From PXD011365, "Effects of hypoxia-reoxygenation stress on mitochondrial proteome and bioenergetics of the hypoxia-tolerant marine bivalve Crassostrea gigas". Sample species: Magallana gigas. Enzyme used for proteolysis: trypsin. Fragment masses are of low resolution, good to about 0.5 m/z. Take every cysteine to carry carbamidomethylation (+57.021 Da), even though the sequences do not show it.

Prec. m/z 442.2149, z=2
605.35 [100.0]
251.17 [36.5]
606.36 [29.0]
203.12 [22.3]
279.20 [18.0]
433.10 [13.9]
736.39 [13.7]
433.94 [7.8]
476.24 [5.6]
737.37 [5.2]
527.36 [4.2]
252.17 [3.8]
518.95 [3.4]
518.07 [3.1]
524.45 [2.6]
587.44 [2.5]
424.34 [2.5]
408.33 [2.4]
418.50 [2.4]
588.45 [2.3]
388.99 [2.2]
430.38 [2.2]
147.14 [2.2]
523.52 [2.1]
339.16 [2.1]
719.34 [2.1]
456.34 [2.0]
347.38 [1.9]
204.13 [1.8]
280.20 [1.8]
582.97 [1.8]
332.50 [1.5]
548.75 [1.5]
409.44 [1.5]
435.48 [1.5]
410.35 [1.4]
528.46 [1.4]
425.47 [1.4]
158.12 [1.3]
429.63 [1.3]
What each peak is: 147.14 y1+, 251.17 a2+, 279.20 b2+, 408.33 b3+, 433.10 precursor-H2O++, 476.24 y4+, 587.44 y5-H2O+, 605.35 y5+, 606.36 y5+ 13C, 736.39 y6+, 737.37 b6+
Sequence: FMEETVK
Confidence: 0.99
Also possible: -
Formula: C39H62N8O13S | Theoretical neutral mass: 882.4157 Da | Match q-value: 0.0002 | Stretches of unproven order: E4-V6